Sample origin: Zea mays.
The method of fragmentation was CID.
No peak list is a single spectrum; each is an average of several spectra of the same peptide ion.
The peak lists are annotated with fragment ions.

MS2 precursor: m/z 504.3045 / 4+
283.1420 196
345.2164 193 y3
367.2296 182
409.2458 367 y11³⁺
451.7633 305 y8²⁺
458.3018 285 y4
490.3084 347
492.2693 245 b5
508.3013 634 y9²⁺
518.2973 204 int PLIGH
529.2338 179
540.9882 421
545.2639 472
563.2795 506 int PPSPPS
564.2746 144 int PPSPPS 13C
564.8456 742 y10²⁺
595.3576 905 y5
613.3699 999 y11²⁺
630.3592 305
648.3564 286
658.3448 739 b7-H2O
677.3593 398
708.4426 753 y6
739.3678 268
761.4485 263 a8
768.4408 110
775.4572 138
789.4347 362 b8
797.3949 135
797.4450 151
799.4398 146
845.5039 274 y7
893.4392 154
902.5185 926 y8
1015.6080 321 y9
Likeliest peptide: LPPSPPSLPLIGHLHLIGR [0.99]
Elemental formula: C95H156N26O22
Monoisotopic mass: 2013.1888 Da
Explained intensity: 70%